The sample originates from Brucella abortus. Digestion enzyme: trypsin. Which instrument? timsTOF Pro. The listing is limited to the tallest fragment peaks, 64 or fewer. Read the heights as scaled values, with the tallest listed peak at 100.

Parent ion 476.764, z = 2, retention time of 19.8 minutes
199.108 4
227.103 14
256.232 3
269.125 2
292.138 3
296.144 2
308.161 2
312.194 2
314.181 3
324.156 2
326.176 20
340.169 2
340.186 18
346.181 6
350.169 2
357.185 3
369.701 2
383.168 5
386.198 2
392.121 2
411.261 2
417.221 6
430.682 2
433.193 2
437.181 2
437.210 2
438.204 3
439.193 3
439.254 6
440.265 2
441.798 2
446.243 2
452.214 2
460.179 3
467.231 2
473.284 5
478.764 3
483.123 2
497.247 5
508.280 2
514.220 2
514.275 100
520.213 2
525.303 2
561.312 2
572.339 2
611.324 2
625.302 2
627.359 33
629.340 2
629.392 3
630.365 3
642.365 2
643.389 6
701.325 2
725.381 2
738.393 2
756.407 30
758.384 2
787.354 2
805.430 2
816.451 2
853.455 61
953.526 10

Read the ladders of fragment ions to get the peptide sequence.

For precursor m/z 476.764 and charge 2+: neutral mass 951.513 Da.

y series, reading in from the C-terminus, initial value water plus a proton (19.018):
y? 346.181: +327.163 = a stretch that the mass alone does not identify
y? 417.221: +71.040 = A
y? 514.275: +97.054 = P
y? 627.359: +113.084 = L/I
y? 756.407: +129.048 = E
y? 853.455: +97.048 = P
From the last y ion to the whole peptide (MH+): 99.07 = V

Stepping through the b ions from the N-terminus, beginning from a proton (1.007):
b? 326.176: +325.169 = a stretch that the mass alone does not identify
b? 439.254: +113.078 = L/I

Reading, N- to C-terminus: VPELPA{327.163} (unresolved stretches are given as masses). Leu and Ile weigh the same, so both are written L.

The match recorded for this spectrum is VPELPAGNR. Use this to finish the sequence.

GNR accounts for the 327.163 gap (calc. 327.166).
Its calculated mass is 951.514 Da, and the precursor gives 951.513.

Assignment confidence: confident, 99%
What each peak is:
m/z 199.108: int. PE-CO
m/z 227.103: int. PE
m/z 308.161: b3-H2O
m/z 314.181: y6++
m/z 326.176: b3
m/z 340.186: int. PEL
m/z 346.181: y3
m/z 369.701: y7-H2O++
m/z 411.261: a4
m/z 417.221: y4
m/z 439.254: b4
m/z 497.247: y5-NH3
m/z 508.280: int. PELPA
m/z 514.275: y5
m/z 627.359: y6
m/z 738.393: y7-H2O
m/z 756.407: y7
m/z 853.455: y8